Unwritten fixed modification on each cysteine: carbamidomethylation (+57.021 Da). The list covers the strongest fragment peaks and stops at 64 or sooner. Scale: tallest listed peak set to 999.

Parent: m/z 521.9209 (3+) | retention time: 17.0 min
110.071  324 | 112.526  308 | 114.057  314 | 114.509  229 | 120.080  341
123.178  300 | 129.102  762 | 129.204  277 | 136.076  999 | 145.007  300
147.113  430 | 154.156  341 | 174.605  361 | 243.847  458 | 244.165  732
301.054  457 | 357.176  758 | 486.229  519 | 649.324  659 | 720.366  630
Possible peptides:
* NEIENLMAGYANPK	highly likely, 90%
Calculated mass: 1562.7399 Da
Mass error: +0.6 ppm
Matched intensity: 52%
From protein: Phosphoenolpyruvate synthase (ppsA, P56070)
Position in protein: 549-562
Neutral mass: 1562.741 Da
Residues whose order the peaks leave open: N1-I3, E4-M7, G9-N12
What each peak is: y_1 147.113 | y_2 244.165 | y_6 649.324 | y_7 720.366 | b_3 357.176 | y_1-18 129.102 | immonium Y 136.076

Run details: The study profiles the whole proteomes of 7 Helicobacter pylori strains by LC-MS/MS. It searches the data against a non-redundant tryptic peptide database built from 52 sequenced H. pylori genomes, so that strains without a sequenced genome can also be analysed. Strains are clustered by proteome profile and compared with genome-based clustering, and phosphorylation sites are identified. The sample: organism: Helicobacter pylori. The peptides result from digestion with trypsin.